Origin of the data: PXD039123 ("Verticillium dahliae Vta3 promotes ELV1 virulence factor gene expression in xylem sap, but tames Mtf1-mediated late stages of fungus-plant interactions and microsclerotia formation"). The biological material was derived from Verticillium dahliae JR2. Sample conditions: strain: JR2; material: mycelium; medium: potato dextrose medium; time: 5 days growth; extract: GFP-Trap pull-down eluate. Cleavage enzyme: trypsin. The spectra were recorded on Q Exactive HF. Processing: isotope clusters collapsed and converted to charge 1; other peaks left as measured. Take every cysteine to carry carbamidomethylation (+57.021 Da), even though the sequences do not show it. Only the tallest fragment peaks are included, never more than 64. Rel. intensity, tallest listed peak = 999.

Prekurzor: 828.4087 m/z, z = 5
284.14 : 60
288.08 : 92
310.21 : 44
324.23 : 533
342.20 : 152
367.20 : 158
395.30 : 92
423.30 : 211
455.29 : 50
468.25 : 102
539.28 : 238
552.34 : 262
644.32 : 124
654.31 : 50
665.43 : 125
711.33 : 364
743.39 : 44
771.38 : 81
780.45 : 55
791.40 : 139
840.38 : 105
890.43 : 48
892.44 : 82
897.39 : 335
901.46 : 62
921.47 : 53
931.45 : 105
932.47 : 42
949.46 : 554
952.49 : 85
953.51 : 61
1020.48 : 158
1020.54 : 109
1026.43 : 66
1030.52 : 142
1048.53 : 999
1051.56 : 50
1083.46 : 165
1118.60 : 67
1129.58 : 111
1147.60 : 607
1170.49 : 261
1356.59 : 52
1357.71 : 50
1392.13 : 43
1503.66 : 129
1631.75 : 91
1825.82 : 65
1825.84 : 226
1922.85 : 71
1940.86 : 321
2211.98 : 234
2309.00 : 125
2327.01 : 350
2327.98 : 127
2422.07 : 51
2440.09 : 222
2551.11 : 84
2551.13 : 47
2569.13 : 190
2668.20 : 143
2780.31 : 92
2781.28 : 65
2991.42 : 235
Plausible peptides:
1) SKGEELFTGVVPILVELDGDVN[Deamidated]GHKFSVSGEGEGDATYGK [confident, 98%]
Modified residues: deamidation on N22
Chemical formula: C182H281N45O65
Monoisotopic mass: 4137.0066 Da
Error: +0.1 ppm
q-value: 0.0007
Protein's organism: Aequorea victoria
Measured neutral mass: 4137.007 Da
Peak labels:
y3	367.20
y4	468.25
y5	539.28
y6	654.31
y7	711.33
y8	840.38
y9	897.39
y10	1026.43
y11	1083.46
y12	1170.49
y14	1356.59
y15	1503.66
y16	1631.75
y18	1825.84
y19	1940.86
y22	2211.98
y23	2327.01
y24	2440.09
y25	2569.13
y26	2668.20
y27	2781.28
y29	2991.42
b6	644.32
b7	791.40
b8	892.44
b9	949.46
b10	1048.53
b11	1147.60
y19-H2O	1922.85
y23-H2O	2309.00
y24-H2O	2422.07
y25-H2O	2551.13
b9-H2O	931.45
b10-H2O	1030.52
b11-H2O	1129.58
a9	921.47
a10	1020.54
internal DGD	288.08
internal VPI	310.21
internal PIL	324.23
internal LVE	342.20
internal VPIL	423.30
internal ILVE	455.29
internal PILVE	552.34
internal PILVEL	665.43